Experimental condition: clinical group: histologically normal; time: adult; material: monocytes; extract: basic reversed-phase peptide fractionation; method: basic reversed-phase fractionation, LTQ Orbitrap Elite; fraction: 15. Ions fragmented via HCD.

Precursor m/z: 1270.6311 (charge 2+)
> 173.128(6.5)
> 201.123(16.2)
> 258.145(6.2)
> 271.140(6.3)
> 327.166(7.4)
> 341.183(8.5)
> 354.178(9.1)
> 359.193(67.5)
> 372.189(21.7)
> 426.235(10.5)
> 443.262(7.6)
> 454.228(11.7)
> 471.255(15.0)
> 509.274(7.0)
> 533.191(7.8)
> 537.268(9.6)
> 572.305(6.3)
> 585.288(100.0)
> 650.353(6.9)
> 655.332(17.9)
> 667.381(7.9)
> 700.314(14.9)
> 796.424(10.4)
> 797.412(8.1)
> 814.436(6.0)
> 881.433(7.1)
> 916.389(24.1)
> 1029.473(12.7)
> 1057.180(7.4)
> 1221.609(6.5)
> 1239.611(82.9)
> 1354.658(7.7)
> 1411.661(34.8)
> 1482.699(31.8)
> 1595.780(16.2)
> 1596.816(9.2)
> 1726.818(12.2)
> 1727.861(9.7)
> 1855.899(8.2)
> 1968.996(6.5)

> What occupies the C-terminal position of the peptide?
Lysine, K.

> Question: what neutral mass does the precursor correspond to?
2539.248 Da, calculated as (m/z − 1.00728) × 2.

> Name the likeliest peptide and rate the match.
* SLGNVTLEMLAGDPLLSEDPEPDK, 0.99

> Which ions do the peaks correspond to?
173.128 is a2; 201.123 is b2; 258.145 is b3; 271.140 is internal GNV; 341.183 is y3-H2O; 354.178 is b4-H2O; 359.193 is y3; 372.189 is b4; 443.262 is a5; 454.228 is b5-NH3; 471.255 is b5; 572.305 is b6; 585.288 is y5; 655.332 is internal PLLSED; 667.381 is b7-H2O; 700.314 is y6; 796.424 is b8-H2O; 797.412 is b8-NH3; 814.436 is b8; 916.389 is y8; 1029.473 is y9; 1221.609 is y11-H2O; 1239.611 is y11; 1411.661 is y13; 1482.699 is y14; 1595.780 is y15; 1726.818 is y16

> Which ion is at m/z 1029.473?
The identity of the m/z 1029.473 peak is y9: the last 9 residues (LSEDPEPDK), charge 1+.